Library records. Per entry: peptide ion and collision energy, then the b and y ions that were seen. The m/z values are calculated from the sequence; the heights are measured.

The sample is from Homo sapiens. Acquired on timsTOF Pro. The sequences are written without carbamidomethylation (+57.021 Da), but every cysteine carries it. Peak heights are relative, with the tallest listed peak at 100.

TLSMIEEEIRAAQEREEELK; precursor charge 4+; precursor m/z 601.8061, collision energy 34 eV
215.139 98 b(2)
260.197 44 y(2)
601.808 93 b(10)^2
647.325 45 y(5)
679.855 100 y(11)^2
736.397 95 y(12)^2
800.918 50 y(13)^2
801.396 88 b(14)^2
803.426 90 y(6)
865.439 94 y(14)^2
929.961 88 y(15)^2
986.503 69 y(16)^2
1008.489 67 b(17)^2
1052.023 71 y(17)^2
1095.539 97 y(18)^2

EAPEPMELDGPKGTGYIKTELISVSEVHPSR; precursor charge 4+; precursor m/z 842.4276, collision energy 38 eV
359.204 70 y(3)
427.182 100 b(4)
496.263 30 y(4)
595.331 58 y(5)
724.374 59 y(6)
811.406 81 y(7)
910.474 76 y(8)
1008.542 8 y(18)^2
1069.451 8 b(10)
1110.590 44 y(10)
1178.137 33 y(22)^2
1553.276 8 b(29)^2

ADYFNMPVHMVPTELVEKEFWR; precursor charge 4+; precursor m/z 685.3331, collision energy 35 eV
350.135 67 b(3)
611.246 98 b(5)
637.309 37 y(4)
765.404 56 y(5)
894.447 31 y(6)
900.959 72 y(14)^2
993.515 32 y(7)
999.019 100 y(16)^2
1106.599 73 y(8)

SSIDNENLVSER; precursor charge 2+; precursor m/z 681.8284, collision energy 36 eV
391.194 100 y(3)
403.182 98 b(4)
490.262 51 y(4)
603.346 23 y(5)
646.268 84 b(6)
717.389 100 y(6)
846.432 35 y(7)
1075.501 21 y(9)

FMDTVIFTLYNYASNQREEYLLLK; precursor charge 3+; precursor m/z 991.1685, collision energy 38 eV
279.116 100 b(2)
394.143 29 b(3)
486.365 49 y(4)
495.191 40 b(4)
594.259 62 b(5)
707.343 24 b(6)
854.412 28 b(7)
952.481 34 y(15)^2
955.459 11 b(8)
1009.023 43 y(16)^2
1059.547 31 y(17)^2
1068.543 24 b(9)
1133.081 42 y(18)^2
1189.623 54 y(19)^2
1289.681 25 y(21)^2
1347.195 33 y(22)^2

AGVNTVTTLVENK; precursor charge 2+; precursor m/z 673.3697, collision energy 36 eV
228.134 9 b(3)
261.156 15 y(2)
342.177 7 b(4)
390.198 25 y(3)
443.225 15 b(5)
489.267 26 y(4)
542.293 8 b(6)
602.351 31 y(5)
643.341 9 b(7)
703.398 34 y(6)
744.389 3 b(8)
804.446 100 y(7)
857.473 2 b(9)
903.515 56 y(8)
956.541 2 b(10)
1004.562 20 y(9)
1085.584 3 b(11)
1118.605 19 y(10)
1217.674 3 y(11)
1274.695 3 y(12)

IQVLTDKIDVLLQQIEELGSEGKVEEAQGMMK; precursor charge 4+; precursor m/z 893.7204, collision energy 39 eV
242.150 46 b(2)
341.218 89 b(3)
454.302 65 b(4)
513.795 31 b(9)^2
555.350 45 b(5)
563.329 54 b(10)^2
594.274 27 y(5)
619.871 66 b(11)^2
668.815 73 y(12)^2
670.377 47 b(6)
676.413 62 b(12)^2
740.443 31 b(13)^2
740.842 45 y(14)^2
794.354 45 y(7)
797.384 42 y(15)^2
804.472 54 b(14)^2
861.014 42 b(15)^2
861.906 53 y(16)^2
923.396 36 y(8)
926.427 67 y(17)^2
982.969 100 y(18)^2
1022.465 54 y(9)
1026.583 34 b(9)
1046.998 91 y(19)^2
1111.027 99 y(20)^2
1125.651 27 b(10)
1167.569 31 y(21)^2
1207.581 39 y(11)
1224.111 43 y(22)^2
1238.735 63 b(11)
1351.820 82 b(12)

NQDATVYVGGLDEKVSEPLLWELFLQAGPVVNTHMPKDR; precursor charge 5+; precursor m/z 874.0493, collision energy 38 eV
530.221 55 b(5)
549.280 29 y(9)^2
629.289 46 b(6)
646.334 64 y(5)
647.340 36 y(11)^2
675.851 100 y(12)^2
711.370 55 y(13)^2
775.399 60 y(14)^2
831.941 35 y(15)^2
903.431 62 b(17)^2
905.475 68 y(16)^2
998.484 21 y(8)
1008.500 34 b(19)^2
1065.042 52 b(20)^2
1097.552 25 y(9)
1119.578 35 y(19)^2
1158.081 38 b(21)^2
1176.120 56 y(20)^2
1293.673 13 y(11)